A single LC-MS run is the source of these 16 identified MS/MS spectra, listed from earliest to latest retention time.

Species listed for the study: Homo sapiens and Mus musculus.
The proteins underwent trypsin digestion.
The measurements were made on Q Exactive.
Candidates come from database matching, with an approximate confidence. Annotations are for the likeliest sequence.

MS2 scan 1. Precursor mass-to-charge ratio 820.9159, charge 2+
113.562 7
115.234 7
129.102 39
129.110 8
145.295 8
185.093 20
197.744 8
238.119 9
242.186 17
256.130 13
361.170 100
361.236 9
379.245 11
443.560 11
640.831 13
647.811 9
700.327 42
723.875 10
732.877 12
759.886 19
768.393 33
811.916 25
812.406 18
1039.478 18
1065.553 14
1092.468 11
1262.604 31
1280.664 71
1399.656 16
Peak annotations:
y4: 361.17
y11: 1092.47
y13: 1262.60
y14: 1399.66
y14^2+: 700.33
b2: 242.19
b3: 379.25
b10: 1065.55
b12: 1280.66
b12^2+: 640.83
b14^2+: 732.88
b15^2+: 768.39
b3-18: 361.24
b14-18^2+: 723.88
b15-17^2+: 759.89
p-18^2+: 811.92
p-17^2+: 812.41
PS internal: 185.09
PSA-18 internal: 238.12
PSA internal: 256.13
Proposed sequence: IKHGLSEKGDSQPSAS, 0.90
Calculated mass: 1639.8166 Da; Mass error: +0.4 ppm; Backbone bonds with an ion: 7 of 15; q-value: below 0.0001

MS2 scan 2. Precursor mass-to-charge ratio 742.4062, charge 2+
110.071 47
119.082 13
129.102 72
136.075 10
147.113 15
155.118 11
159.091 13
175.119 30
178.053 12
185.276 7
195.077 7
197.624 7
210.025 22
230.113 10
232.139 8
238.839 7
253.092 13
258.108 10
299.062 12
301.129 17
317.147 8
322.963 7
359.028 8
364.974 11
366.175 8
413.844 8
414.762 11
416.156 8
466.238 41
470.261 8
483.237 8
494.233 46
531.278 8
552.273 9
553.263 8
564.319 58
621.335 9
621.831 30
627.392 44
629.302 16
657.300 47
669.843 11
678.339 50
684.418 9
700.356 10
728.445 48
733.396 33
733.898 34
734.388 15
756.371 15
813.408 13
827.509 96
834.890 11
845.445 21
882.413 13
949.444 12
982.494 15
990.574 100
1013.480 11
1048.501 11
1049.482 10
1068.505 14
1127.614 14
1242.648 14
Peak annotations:
y1: 175.12
y2: 232.14
y6: 627.39
y7: 728.45
y8: 827.51
y9: 990.57
y10: 1127.61
y10^2+: 564.32
y11: 1242.65
y11^2+: 621.83
b5: 494.23
b6: 657.30
b7: 756.37
a5: 466.24
a6: 629.30
p-18^2+: 733.40
p-17^2+: 733.90
DH internal: 253.09
HY internal: 301.13
IDH internal: 366.18
DHY internal: 416.16
immonium H: 110.07
immonium Y: 136.08
Proposed sequence: GAIDHYVTPVKAGR, 0.99
Calculated mass: 1482.7943 Da; Mass error: +2.4 ppm; Backbone bonds with an ion: 8 of 13; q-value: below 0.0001

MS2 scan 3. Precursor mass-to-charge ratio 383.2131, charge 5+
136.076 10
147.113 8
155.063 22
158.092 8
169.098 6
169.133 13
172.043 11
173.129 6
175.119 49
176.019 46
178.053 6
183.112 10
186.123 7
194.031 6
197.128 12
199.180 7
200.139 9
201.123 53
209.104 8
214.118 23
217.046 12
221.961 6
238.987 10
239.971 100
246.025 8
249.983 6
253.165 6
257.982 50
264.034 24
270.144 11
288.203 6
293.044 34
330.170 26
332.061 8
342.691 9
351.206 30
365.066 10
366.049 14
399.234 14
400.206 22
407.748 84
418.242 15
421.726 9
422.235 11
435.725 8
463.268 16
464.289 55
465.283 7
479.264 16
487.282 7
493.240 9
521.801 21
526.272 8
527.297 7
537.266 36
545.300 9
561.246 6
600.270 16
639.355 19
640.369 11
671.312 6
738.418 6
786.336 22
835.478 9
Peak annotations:
y1: 175.12
y2: 288.20
y4: 545.30
y5^2+: 351.21
y6^2+: 407.75
y7^2+: 464.29
y8^2+: 521.80
b2: 200.14
b7^2+: 400.21
b8^2+: 435.73
b9^2+: 493.24
y1-17: 158.09
y3-17: 399.23
y4-18: 527.30
y5-17^2+: 342.69
b2-17: 183.11
b3-18: 253.17
Proposed sequence: AKAERENADIIREQIR, 0.99
Calculated mass: 1911.0286 Da; Mass error: +0.3 ppm; Backbone bonds with an ion: 9 of 15; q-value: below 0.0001

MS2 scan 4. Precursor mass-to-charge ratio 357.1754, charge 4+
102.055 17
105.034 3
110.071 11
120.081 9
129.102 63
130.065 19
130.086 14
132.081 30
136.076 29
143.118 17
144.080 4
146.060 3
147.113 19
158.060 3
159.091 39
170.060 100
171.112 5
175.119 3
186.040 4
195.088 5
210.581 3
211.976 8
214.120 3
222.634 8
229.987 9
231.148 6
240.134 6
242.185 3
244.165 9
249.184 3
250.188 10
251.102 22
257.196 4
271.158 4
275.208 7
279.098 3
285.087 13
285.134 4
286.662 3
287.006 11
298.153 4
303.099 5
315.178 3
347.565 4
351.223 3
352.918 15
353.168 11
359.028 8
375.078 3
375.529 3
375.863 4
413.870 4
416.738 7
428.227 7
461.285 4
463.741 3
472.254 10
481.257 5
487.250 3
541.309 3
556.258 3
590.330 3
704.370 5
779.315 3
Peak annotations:
y1: 147.11
y2: 275.21
y3: 461.29
y3^2+: 231.15
y4: 590.33
y5: 704.37
y6^2+: 416.74
y7^2+: 481.26
y8^3+: 375.53
y9^3+: 413.87
y1-18: 129.10
y1-17: 130.09
y2-18: 257.20
y3-17^2+: 222.63
y4-18^2+: 286.66
y7-18^2+: 472.25
p-17^4+: 352.92
immonium E: 102.06
immonium Y: 136.08
immonium W: 159.09
p-17^4+ isotope: 353.17
Proposed sequence: WDYEKNEWKK, 0.99
Calculated mass: 1424.6725 Da; Mass error: +0.0 ppm; Backbone bonds with an ion: 9 of 9; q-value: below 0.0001

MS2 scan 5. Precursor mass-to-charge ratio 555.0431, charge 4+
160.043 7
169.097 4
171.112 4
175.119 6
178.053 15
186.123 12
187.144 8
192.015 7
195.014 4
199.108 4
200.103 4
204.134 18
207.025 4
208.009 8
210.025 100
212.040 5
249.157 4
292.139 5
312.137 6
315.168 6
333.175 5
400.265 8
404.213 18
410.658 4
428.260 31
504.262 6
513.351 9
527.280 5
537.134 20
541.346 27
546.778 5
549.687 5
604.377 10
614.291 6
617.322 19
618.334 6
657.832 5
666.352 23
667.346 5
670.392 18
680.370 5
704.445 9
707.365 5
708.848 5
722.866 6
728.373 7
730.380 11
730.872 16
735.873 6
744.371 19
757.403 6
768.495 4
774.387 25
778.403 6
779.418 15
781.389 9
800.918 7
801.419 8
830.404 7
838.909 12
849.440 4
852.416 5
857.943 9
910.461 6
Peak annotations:
y2: 204.13
y3: 333.18
y4: 404.21
y6: 617.32
y13^2+: 666.35
y14^2+: 730.87
y15^2+: 774.39
y16^2+: 838.91
b4: 428.26
b5: 541.35
b6: 670.39
b13^2+: 708.85
b14^2+: 744.37
b15^2+: 800.92
b16^2+: 857.94
y2-18: 186.12
y3-18: 315.17
y13-17^2+: 657.83
y16-17^2+: 830.40
b14-17^2+: 735.87
b16-17^2+: 849.44
a4: 400.27
a5: 513.35
VA internal: 171.11
b15^2+ isotope: 801.42
Proposed sequence: RATVLESEGTRESAINVAEGK, 0.99
Calculated mass: 2216.1397 Da; Mass error: +1.6 ppm; Backbone bonds with an ion: 12 of 20; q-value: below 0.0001

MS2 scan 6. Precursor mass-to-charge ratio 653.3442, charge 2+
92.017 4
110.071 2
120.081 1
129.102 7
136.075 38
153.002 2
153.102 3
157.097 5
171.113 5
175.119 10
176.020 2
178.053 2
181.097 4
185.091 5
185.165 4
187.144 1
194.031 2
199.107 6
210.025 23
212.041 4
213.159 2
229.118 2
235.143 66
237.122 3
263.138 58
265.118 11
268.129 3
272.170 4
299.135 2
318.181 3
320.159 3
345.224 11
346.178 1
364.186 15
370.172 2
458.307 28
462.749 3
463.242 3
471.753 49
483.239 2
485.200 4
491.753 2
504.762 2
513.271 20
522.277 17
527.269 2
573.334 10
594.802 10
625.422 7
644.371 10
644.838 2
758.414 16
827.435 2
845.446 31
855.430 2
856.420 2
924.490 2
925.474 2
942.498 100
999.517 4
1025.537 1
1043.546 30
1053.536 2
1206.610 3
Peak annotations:
y1: 175.12
y3: 345.22
y4: 458.31
y5: 573.33
y6: 644.37
y7: 758.41
y8: 845.45
y9: 942.50
y9^2+: 471.75
y10: 1043.55
y10^2+: 522.28
y11: 1206.61
b2: 263.14
b3: 364.19
y8-18: 827.44
y9-18: 924.49
y9-17: 925.47
y9-18^2+: 462.75
y9-17^2+: 463.24
y10-18: 1025.54
y10-18^2+: 513.27
y11-18^2+: 594.80
b3-18: 346.18
a2: 235.14
PS-28 internal: 157.10
IG internal: 171.11
TP-18 internal: 181.10
PS internal: 185.09
TP internal: 199.11
DI internal: 229.12
YT-28 internal: 237.12
YT internal: 265.12
PSN internal: 299.14
PSNA internal: 370.17
PSNAD internal: 485.20
immonium Y: 136.08
Proposed sequence: VYTPSNADIGLR, 0.99
Calculated mass: 1304.6725 Da; Mass error: +1.1 ppm; Backbone bonds with an ion: 10 of 11; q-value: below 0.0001

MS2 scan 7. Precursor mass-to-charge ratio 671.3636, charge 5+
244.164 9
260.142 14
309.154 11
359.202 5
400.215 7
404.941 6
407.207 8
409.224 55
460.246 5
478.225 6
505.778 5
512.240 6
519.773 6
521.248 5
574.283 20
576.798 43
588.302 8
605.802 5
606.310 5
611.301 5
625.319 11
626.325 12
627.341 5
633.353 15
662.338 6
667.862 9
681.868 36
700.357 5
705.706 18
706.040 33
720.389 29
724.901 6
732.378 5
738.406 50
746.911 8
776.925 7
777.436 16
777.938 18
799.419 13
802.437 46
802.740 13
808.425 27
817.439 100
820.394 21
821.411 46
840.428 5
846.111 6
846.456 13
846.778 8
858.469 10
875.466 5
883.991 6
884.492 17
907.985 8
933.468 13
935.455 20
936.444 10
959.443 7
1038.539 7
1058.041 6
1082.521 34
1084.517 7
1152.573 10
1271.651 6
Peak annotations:
y2: 244.16
y6: 633.35
y7: 720.39
y8: 817.44
y8^2+: 409.22
y17^2+: 875.47
b9: 1038.54
b9^2+: 519.77
b10: 1152.57
b10^2+: 576.80
b11^2+: 625.32
b12^2+: 681.87
b13^2+: 738.41
b14^2+: 802.44
b19^2+: 1058.04
b19^3+: 705.71
b22^3+: 808.43
b23^3+: 846.11
y8-18: 799.42
y8-18^2+: 400.22
y13-18^2+: 667.86
NPP internal: 309.15
QTFT internal: 478.23
PSSSSK internal: 574.28
b19^3+ isotope: 706.04
Proposed sequence: GPLRQTFTHNPLLQPGKDNPPNIPSSSSKPK, 0.90
Calculated mass: 3351.7688 Da; Mass error: +3.8 ppm; Backbone bonds with an ion: 12 of 30; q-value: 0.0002

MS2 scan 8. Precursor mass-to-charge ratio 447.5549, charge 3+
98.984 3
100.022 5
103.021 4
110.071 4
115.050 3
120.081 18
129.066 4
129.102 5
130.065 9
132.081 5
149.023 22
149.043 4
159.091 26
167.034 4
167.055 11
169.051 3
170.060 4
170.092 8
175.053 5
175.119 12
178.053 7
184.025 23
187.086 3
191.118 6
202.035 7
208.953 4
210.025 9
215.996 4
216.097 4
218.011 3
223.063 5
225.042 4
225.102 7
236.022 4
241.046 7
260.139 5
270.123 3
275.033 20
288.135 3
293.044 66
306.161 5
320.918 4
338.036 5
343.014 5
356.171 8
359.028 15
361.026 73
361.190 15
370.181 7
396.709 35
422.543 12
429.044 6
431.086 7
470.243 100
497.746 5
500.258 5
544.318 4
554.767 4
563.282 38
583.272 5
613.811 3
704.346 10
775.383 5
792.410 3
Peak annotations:
y1: 175.12
y6^2+: 361.19
y7: 792.41
y7^2+: 396.71
y8^2+: 470.24
y9^2+: 563.28
y10^2+: 613.81
b2: 115.05
b3: 216.10
y4-17: 500.26
y6-17: 704.35
y7-17: 775.38
y9-17^2+: 554.77
immonium F: 120.08
immonium W: 159.09
Proposed sequence: GGTWFAGFGRER, 0.99
Calculated mass: 1339.6422 Da; Mass error: +0.5 ppm; Backbone bonds with an ion: 6 of 11; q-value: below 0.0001

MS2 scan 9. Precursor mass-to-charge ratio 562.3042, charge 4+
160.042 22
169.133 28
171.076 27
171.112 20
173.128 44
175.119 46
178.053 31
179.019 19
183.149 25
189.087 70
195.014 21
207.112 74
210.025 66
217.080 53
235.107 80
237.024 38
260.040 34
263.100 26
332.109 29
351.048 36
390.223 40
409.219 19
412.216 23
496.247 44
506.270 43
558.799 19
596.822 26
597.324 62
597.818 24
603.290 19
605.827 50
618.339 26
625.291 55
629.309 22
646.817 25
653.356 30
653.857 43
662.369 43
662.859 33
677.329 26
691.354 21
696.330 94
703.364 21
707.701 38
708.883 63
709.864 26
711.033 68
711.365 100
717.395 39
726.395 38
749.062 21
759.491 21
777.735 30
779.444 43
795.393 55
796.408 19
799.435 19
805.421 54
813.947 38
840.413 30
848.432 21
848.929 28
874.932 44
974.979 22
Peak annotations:
y1: 175.12
y3: 409.22
y4: 496.25
y5: 625.29
y6: 696.33
y7: 795.39
b12^2+: 605.83
b13^2+: 662.37
b14^2+: 726.40
b20^3+: 691.35
b12-18^2+: 596.82
b12-17^2+: 597.32
b13-18^2+: 653.36
b13-17^2+: 653.86
b14-18^2+: 717.40
Proposed sequence: QKASGDSARPVLLQVAESAYR, 0.90
Calculated mass: 2245.1815 Da; Mass error: +2.8 ppm; Backbone bonds with an ion: 8 of 20; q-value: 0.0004

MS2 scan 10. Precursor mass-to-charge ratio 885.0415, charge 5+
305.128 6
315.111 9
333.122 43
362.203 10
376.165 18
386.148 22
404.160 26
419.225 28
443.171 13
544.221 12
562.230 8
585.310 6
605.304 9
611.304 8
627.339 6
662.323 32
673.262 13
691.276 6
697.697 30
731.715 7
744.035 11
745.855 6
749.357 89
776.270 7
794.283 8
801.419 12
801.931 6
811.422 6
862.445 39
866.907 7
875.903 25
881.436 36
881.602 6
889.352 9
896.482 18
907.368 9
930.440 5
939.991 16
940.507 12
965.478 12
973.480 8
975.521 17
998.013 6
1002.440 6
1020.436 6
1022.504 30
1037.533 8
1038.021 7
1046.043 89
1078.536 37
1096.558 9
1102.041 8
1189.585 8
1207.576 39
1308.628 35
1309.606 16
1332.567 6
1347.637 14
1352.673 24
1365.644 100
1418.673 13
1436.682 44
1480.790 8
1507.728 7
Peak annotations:
y4: 585.31
y12: 1352.67
y13: 1480.79
y16^2+: 896.48
y17^2+: 939.99
y19^2+: 1046.04
y19^3+: 697.70
y20^2+: 1096.56
y21^2+: 1189.59
y38^3+: 1436.68
b14^2+: 801.42
b15^2+: 881.44
b17^2+: 965.48
b18^2+: 1022.50
b19^3+: 744.04
y19-17^2+: 1037.53
C(cam)PAN internal: 443.17
PDSPTI internal: 611.30
Proposed sequence: LVKAFQYVETHGEVC(cam)PANWTPDSPTIKPSPAASKEYFQK, 0.90
Calculated mass: 4420.1838 Da; Mass error: -2.9 ppm; Backbone bonds with an ion: 12 of 38; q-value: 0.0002

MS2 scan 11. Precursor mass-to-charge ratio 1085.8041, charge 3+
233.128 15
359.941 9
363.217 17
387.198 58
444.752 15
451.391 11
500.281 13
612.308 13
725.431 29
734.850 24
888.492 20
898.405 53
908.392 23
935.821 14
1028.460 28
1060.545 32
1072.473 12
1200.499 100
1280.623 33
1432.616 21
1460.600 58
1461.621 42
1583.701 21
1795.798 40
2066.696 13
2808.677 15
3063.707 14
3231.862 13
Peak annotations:
y3: 387.20
y4: 500.28
y6: 725.43
y6^2+: 363.22
y7: 888.49
y7^2+: 444.75
y9: 1060.55
y10^2+: 612.31
y11: 1280.62
y13^2+: 734.85
y14: 1583.70
y16: 1795.80
y16^2+: 898.41
y18^2+: 1028.46
b7: 908.39
b9: 1200.50
b11: 1460.60
a11: 1432.62
Proposed sequence: YNMRVEDYEPYPDDGMGYGDYPKLPDR, 0.90
Calculated mass: 3254.3961 Da; Mass error: -1.7 ppm; Backbone bonds with an ion: 12 of 26; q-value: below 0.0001

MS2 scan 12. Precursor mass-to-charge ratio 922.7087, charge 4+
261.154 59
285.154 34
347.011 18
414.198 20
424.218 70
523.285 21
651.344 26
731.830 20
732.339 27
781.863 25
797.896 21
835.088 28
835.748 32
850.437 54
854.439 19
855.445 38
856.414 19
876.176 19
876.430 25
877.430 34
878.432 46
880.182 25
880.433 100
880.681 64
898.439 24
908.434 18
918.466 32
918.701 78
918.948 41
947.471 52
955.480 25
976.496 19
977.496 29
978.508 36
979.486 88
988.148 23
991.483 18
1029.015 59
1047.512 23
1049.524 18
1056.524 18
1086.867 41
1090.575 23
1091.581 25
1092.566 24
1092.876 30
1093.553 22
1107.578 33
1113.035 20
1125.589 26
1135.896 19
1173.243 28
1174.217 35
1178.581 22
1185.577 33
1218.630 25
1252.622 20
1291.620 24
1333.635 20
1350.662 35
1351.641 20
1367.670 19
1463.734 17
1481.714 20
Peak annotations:
y3: 261.15
y4: 424.22
y5: 523.29
y6: 651.34
y8: 850.44
y9: 979.49
y10: 1107.58
y12: 1350.66
y13: 1463.73
y14^2+: 797.90
y15^2+: 854.44
y16^2+: 947.47
y17^2+: 1029.02
y20^2+: 1178.58
y21^3+: 835.09
y27^3+: 1049.52
y30^3+: 1173.24
y30^4+: 880.18
b3: 285.15
b4: 414.20
b8: 856.41
b9: 955.48
b10: 1056.52
b11: 1185.58
b18^2+: 1047.51
b19^2+: 1113.04
y12-17: 1333.64
y30^4+ isotope: 880.43
y30^4+ 2nd isotope: 880.68
Proposed sequence: AVNEQGKEVTEFGNKYWLMLNEKEAQQVYGGK, 0.99
Calculated mass: 3686.8039 Da; Mass error: +0.5 ppm; Backbone bonds with an ion: 22 of 31; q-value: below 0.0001

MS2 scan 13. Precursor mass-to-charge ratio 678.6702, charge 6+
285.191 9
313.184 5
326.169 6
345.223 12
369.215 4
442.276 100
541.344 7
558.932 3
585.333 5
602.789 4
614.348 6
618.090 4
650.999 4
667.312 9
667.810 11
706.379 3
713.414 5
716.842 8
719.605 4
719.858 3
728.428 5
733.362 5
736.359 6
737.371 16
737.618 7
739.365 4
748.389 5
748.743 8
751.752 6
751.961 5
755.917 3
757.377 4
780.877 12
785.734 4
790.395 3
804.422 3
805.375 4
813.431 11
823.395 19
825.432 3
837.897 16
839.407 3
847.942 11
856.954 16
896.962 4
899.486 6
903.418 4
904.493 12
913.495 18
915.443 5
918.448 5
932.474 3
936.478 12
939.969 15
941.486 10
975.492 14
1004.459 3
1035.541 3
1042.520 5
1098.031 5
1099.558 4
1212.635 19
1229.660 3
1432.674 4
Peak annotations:
y6: 736.36
y7: 823.40
y8: 936.48
y9: 1035.54
y16^2+: 939.97
y17^2+: 975.49
y19^2+: 1098.03
b4: 313.18
b10: 1042.52
y7-18: 805.38
a4: 285.19
Proposed sequence: AAAVPVEFQEHHLSEVQNMASEEKLEQVLSSMKENK, 0.90
Calculated mass: 4065.9776 Da; Mass error: -0.0 ppm; Backbone bonds with an ion: 9 of 35; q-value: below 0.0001

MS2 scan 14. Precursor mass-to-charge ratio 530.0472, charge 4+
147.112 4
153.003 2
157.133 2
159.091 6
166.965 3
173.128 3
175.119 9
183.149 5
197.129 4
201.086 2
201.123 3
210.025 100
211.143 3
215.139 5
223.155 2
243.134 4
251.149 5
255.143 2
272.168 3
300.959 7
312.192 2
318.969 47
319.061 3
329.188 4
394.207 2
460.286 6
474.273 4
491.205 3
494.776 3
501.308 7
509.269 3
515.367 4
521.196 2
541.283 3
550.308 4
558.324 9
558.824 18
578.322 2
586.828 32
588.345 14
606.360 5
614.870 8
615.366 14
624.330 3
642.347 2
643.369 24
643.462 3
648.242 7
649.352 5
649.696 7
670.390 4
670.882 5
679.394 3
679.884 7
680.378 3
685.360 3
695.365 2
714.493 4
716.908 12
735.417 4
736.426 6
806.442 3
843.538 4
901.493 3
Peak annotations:
y1: 175.12
y2: 272.17
y9^2+: 558.32
y10^2+: 586.83
y11^2+: 643.37
y12^2+: 716.91
b6: 685.36
y2-17: 255.14
y10-17^2+: 578.32
immonium W: 159.09
Proposed sequence: SNKQNLFLGSLTSRLWPR, 0.90
Calculated mass: 2116.1542 Da; Mass error: +2.6 ppm; Backbone bonds with an ion: 6 of 17; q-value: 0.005

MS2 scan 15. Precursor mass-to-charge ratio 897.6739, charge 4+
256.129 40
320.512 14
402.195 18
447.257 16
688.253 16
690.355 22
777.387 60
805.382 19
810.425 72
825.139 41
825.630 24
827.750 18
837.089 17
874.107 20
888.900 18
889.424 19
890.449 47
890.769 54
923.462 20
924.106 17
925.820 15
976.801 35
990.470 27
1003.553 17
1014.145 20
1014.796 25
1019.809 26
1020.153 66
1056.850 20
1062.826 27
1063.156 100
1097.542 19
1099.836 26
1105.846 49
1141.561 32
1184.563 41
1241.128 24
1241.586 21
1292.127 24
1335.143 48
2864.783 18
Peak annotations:
y13^2+: 810.43
y18^2+: 1097.54
y20^2+: 1184.56
y21^2+: 1241.13
y21^3+: 827.75
y23^2+: 1335.14
y23^3+: 890.45
y24^3+: 923.46
y25^3+: 976.80
y26^3+: 1019.81
y27^3+: 1062.83
b4: 402.20
b15^2+: 805.38
b3-18: 256.13
y27^3+ isotope: 1063.16
Proposed sequence: SSVQEEC(cam)VSTISSSKDEDPLAATREFIEMWR, 0.90
Calculated mass: 3586.6556 Da; Mass error: +3.0 ppm; Backbone bonds with an ion: 10 of 30; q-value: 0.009

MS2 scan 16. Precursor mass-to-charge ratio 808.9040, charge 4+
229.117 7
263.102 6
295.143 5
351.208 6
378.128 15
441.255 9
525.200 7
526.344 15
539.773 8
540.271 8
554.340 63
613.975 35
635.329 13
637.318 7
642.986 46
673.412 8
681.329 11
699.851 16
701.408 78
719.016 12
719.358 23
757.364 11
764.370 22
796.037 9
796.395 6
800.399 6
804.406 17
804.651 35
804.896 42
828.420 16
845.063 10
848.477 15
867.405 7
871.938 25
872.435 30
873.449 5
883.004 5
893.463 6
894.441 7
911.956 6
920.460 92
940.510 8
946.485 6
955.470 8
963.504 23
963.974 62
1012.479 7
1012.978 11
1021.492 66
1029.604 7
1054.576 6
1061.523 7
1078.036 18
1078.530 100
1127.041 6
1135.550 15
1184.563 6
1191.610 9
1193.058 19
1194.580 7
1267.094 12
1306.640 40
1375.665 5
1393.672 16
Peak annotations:
y7: 867.41
y10^2+: 635.33
y11^2+: 699.85
y12^2+: 764.37
y13^2+: 828.42
y14^2+: 871.94
y15^2+: 920.46
y15^3+: 613.98
y16^2+: 963.97
y16^3+: 642.99
y17^2+: 1021.49
y17^3+: 681.33
y18^2+: 1078.04
y18^3+: 719.02
y19^2+: 1135.55
y19^3+: 757.36
y20^2+: 1193.06
b5: 441.26
b6: 554.34
b7: 701.41
b7^2+: 351.21
b8: 848.48
b9: 963.50
b10: 1078.53
b10^2+: 539.77
b11: 1191.61
b12: 1306.64
b13: 1393.67
y15-17^2+: 911.96
y16-17^2+: 955.47
y17-18^2+: 1012.48
y17-17^2+: 1012.98
y19-17^2+: 1127.04
b9-17: 946.49
b13-18: 1375.67
a6: 526.34
a7: 673.41
p-18^4+: 804.41
p-17^4+: 804.65
DL internal: 229.12
FD internal: 263.10
FF internal: 295.14
FDD internal: 378.13
FFDD internal: 525.20
b10^2+ isotope: 540.27
p-17^4+ isotope: 804.90
y14^2+ isotope: 872.44
Proposed sequence: RGIGGIFFDDLDSPSKEEVFRFVQSC(cam)AR, 0.99
Calculated mass: 3231.5771 Da; Mass error: +3.0 ppm; Backbone bonds with an ion: 15 of 27; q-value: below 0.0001